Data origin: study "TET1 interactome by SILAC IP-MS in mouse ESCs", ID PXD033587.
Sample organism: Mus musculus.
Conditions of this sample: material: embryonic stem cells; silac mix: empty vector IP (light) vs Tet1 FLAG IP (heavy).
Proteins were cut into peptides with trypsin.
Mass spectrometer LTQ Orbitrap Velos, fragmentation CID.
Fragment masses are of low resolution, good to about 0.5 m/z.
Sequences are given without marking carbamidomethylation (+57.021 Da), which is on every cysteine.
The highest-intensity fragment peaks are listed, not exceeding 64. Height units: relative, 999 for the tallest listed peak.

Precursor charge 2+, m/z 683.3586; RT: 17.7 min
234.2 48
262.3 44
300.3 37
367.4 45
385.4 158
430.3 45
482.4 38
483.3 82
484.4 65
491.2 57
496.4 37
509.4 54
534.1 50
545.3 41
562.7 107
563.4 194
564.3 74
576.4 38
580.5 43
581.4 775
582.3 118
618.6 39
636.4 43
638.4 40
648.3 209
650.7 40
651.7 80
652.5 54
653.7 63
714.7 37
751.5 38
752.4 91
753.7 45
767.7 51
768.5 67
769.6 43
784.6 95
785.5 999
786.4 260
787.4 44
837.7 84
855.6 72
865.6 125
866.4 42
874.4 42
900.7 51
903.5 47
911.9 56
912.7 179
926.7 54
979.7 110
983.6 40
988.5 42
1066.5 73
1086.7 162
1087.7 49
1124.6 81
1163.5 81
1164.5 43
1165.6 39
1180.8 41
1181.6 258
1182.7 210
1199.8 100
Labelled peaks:
- 300.3: y2 +DR[Label:13C(6)15N(4)]
- 785.5: y7
- 1086.7: y10 +VSD
- 1199.8: y11 +L
- 581.4: b5
- 638.4: b6 +G
- 752.4: b7 +N
- 865.6: b8 +I
- 979.7: b9 +N
- 1066.5: b10 +S
- 1181.6: b11 +D
- 483.3: y4-H2O
- 768.5: y7-NH3
- 262.3: b2-H2O
- 563.4: b5-H2O
- 837.7: a8
- 582.3: b5 13C
- 769.6: y7-NH3 13C
- 786.4: y7 13C
- 866.4: b8 13C
- 1087.7: y10 13C
- 1182.7: b11 13C
Hits:
  R[Label:13C(6)15N(4)]LVSDGNINSDR[Label:13C(6)15N(4)]	confident
Mods: a heavy SILAC label on R1 and a heavy SILAC label on R12
Elemental formula: C41[13C]12H92N12[15N]8O21
Precursor mass error: +8.4 ppm
Taxon: Mus musculus
Measured neutral mass: 1364.703 Da
Residues the ladder does not order: V3-D5